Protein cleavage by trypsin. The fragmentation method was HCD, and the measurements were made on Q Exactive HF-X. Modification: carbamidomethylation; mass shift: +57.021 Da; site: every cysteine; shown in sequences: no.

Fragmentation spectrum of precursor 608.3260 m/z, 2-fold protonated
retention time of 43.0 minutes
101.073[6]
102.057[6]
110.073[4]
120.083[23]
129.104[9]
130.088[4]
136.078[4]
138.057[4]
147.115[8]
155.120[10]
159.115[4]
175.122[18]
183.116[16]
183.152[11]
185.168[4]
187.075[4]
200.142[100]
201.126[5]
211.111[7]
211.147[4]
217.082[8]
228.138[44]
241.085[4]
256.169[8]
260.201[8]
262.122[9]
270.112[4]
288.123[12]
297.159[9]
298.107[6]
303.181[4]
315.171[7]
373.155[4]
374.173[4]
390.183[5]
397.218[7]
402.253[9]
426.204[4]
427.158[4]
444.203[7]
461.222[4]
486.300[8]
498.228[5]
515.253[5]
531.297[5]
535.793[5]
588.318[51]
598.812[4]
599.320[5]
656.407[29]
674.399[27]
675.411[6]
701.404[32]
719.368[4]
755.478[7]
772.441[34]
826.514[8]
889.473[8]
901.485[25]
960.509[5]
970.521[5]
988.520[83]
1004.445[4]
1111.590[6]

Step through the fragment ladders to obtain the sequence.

The precursor's neutral mass is 1214.637 Da, given m/z 608.3260 and charge 2+.

Take water plus a proton (19.018) as the start and read the y series from the C-terminus:
y1 175.122: +156.104 = R
y2 303.181: +128.059 = Q
y3 402.253: +99.072 = V
y4 531.297: +129.044 = E
y5 588.318: +57.021 = G
y6 701.404: +113.086 = L/I
y7 772.441: +71.037 = A
y8 901.485: +129.044 = E
y9 988.520: +87.035 = S
Delta mass, final y ion to intact peptide (MH+): 227.12 = a gap (could be A + R, or L/I + N, or Q + V, in either order)

Series: b; read from: N-terminus; start: a proton (1.007):
b2 228.138: +227.131 = a gap (could be A + R, or L/I + N, or Q + V, in either order)
b3 315.171: +87.033 = S
b5 515.253: +200.082 = a gap (could be A + E, in either order)

Sequence with mass gaps: <gap 227.131>SEALGEVQR. Read L as L or I.

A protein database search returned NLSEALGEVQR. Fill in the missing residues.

The gap of 227.131 is NL, calculated 227.127.
Peptide mass: 1214.626 Da (calculated).

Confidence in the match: 90%
Peak identities:
* 101.073 = immonium Q
* 102.057 = immonium E
* 175.122 = y1
* 183.116 = int LS-H2O
* 187.075 = int GE
* 200.142 = a2
* 201.126 = int LS
* 211.111 = b2-NH3
* 228.138 = b2
* 270.112 = int SEA-H2O
* 288.123 = int SEA
* 297.159 = b3-H2O
* 303.181 = y2
* 315.171 = b3
* 402.253 = y3
* 426.204 = b4-H2O
* 498.228 = b5-NH3
* 515.253 = b5
* 531.297 = y4
* 588.318 = y5
* 599.320 = prec-H2O(2+)
* 701.404 = y6
* 772.441 = y7
* 901.485 = y8
* 988.520 = y9
Likely interfering peptide: FNQAVPVAEIK, charge 2, m/z 608.35; its peaks: y1 147.115, y2 260.201, b2 262.122, b3 390.183, b4 461.222, y6 656.407, y7 755.478, y8 826.514